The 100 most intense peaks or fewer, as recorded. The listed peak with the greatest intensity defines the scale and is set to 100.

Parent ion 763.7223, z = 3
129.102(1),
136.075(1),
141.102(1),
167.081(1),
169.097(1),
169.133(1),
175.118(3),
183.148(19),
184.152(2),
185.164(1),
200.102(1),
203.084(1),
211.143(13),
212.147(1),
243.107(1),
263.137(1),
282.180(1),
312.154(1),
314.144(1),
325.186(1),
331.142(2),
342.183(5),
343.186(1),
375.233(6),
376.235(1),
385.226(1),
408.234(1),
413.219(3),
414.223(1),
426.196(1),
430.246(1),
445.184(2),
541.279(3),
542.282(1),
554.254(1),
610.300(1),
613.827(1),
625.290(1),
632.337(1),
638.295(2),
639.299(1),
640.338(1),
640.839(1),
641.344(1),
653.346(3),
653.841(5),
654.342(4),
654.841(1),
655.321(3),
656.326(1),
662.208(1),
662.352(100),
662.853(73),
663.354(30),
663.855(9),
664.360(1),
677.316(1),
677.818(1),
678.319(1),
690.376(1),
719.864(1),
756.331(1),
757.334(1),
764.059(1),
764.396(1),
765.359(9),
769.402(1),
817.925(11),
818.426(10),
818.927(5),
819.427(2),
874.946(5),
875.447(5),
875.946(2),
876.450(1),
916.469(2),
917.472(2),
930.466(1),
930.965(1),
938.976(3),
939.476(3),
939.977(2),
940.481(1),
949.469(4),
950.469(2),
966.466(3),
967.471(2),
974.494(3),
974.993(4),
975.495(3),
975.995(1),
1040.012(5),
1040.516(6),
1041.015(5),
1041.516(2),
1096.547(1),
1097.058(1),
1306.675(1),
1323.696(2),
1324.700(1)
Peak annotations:
ion	m/z
y1 +R	175.12
y3 +VT	375.23
y6 +VTD	690.38
y8 +PE	916.47
y11(2+) +PGR	613.83
y12 +P	1323.70
y12(2+)	662.35
y13(2+) +D	719.86
y14(2+) +V	769.40
y15(2+) +P	817.93
y16(2+) +N	874.95
y17(2+) +Q	938.98
y18(2+) +A	974.49
y19(2+) +M	1040.01
y20(2+) +I	1096.55
b2 +PI	211.14
b3 +M	342.18
b4 +A	413.22
b5 +Q	541.28
b6 +N	655.32
b9 +PVD	966.47
y12-17	1306.68
y12-18(2+)	653.35
y12-17(2+)	653.84
y17-17(2+)	930.47
b6-17	638.30
a2	183.15
a4	385.23
int AQ	200.10
int MA	203.08
int QN	243.11
int PVD	312.15
int AQN	314.14
int MAQ	331.14
int PPGR	408.23
int NPVD	426.20
int MAQN	445.18
a2 13C	184.15
b2 13C	212.15
b3 13C	343.19
y3 13C	376.24
b4 13C	414.22
b5 13C	542.28
b6-17 13C	639.30
y12-17(2+) 13C	654.34
y12-17(2+) 13C2	654.84
b6 13C	656.33
y12(2+) 13C	662.85
y12(2+) 13C2	663.35
y12(2+) 13C3	663.86
y15(2+) 13C	818.43
y15(2+) 13C2	818.93
y15(2+) 13C3	819.43
y16(2+) 13C	875.45
y16(2+) 13C2	875.95
y16(2+) 13C3	876.45
y8 13C	917.47
y17-17(2+) 13C	930.97
y17(2+) 13C	939.48
y17(2+) 13C2	939.98
y17(2+) 13C3	940.48
b9 13C	967.47
y18(2+) 13C	974.99
y18(2+) 13C2	975.50
y18(2+) 13C3	976.00
y19(2+) 13C	1040.52
y19(2+) 13C2	1041.02
y19(2+) 13C3	1041.52
y20(2+) 13C	1097.06
y12 13C	1324.70
Rank 1: PIMAQNPVDPPGRPEVTDVTR (prob. 0.99)
Formula: C98H161N29O32S
Backbone bonds with an ion: 14 of 20
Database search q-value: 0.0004
Source protein: Titin (Ttn, A2ASS6)
Organism: Mus musculus

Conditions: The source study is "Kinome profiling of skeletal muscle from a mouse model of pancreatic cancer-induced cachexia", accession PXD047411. Sample: Mus musculus. Sample details: strain: C57BL/6J; material: quadriceps muscle; extract: multiplexed kinase inhibitor bead enrichment. Proteolytic enzyme: trypsin. MS instrument: Q Exactive HF | fragmentation: HCD.